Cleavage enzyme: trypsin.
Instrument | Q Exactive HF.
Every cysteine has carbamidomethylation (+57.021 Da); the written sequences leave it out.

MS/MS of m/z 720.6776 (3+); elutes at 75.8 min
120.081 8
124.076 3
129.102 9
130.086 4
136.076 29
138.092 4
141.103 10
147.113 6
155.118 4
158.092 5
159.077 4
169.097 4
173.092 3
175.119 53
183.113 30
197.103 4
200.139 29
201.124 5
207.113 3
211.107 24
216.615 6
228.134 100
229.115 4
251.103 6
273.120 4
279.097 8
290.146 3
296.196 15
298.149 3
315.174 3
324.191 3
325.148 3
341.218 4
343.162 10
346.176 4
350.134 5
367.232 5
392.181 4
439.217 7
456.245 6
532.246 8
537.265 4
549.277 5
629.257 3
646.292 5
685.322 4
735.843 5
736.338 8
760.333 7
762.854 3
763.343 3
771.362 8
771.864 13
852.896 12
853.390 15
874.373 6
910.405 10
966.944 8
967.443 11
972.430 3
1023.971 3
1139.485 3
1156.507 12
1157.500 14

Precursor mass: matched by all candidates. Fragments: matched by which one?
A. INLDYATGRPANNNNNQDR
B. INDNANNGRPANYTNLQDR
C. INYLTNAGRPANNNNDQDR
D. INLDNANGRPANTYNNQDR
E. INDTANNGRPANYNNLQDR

Choose A, INLDYATGRPANNNNNQDR. Matched fragment ions of the b and y series: 17 for A, 6 for B, 6 for C, 11 for D and 6 for E.

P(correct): 0.99
Interpreted peaks: 175.119 [y1]; 290.146 [y2]; 532.246 [y4]; 646.292 [y5]; 760.333 [y6]; 874.373 [y7]; 1156.507 [y10]; 685.322 [y12++]; 735.843 [y13++]; 771.362 [y14++]; 852.896 [y15++]; 910.405 [y16++]; 966.944 [y17++]; 1023.971 [y18++]; 228.134 [b2]; 341.218 [b3]; 456.245 [b4]; 158.092 [y1-NH3]; 273.120 [y2-NH3]; 629.257 [y5-NH3]; 1139.485 [y10-NH3]; 762.854 [y14-NH3++]; 211.107 [b2-NH3]; 324.191 [b3-NH3]; 439.217 [b4-NH3]; 200.139 [a2]; 141.103 [internal PA-CO]; 159.077 [internal TG]; 169.097 [internal PA]; 173.092 [internal AT]; 251.103 [internal DY-CO]; 279.097 [internal DY]; 343.162 [internal NLD]; 350.134 [internal DYA]; 392.181 [internal LDY]; 136.076 [immonium Y]; 736.338 [y13++ isotope]; 771.864 [y14++ isotope]; 853.390 [y15++ isotope]; 967.443 [y17++ isotope]